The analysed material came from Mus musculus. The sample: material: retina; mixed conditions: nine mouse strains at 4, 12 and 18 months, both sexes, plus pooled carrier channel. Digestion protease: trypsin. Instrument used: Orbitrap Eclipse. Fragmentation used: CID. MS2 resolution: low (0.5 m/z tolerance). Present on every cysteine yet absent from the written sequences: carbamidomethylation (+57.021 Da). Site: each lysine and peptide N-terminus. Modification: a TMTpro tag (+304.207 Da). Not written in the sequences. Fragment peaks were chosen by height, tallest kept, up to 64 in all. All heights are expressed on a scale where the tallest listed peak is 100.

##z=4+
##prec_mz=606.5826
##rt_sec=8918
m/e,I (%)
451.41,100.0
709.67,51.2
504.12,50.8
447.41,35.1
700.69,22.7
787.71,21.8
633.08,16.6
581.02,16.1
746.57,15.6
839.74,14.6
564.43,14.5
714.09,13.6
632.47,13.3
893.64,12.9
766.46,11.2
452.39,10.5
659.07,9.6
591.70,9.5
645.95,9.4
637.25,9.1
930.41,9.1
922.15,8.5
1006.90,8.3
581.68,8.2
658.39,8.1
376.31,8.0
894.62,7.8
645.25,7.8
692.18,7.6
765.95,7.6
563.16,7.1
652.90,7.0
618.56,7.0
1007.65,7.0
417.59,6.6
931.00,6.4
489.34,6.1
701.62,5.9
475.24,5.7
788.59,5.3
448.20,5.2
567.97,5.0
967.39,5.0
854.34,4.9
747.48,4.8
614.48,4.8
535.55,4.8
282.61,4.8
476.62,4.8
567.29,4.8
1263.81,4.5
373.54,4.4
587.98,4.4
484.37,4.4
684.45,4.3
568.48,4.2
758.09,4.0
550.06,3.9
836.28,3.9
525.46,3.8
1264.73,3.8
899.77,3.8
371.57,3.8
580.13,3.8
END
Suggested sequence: ALEQFLQEYFDGNLK [99%]
Modifications: only the fixed ones; Formula: C100[13C]14H173N21[15N]4O32; Precursor error: -0.7 ppm; Matched intensity: 63%; Bonds covered: 12 of 14; Taxon: Mus musculus; Stretches of unproven order: D11-N13
Fragment matches: b1 at 376.31; b5^2 at 447.41; y1 at 451.41; y1+i at 452.39; b2 at 489.34; b6^2 at 504.12; y2 at 564.43; b7^2 at 567.97; y7^2 at 581.02; b3 at 618.56; b8^2 at 632.47; y9-18^2 at 700.69; y9^2 at 709.67; b9^2 at 714.09; b4 at 746.57; b4+i at 747.48; y10^2 at 765.95; b10^2 at 787.71; y11^2 at 839.74; b5 at 893.64; b13^2 at 930.41; b8 at 1263.81; b8+i at 1264.73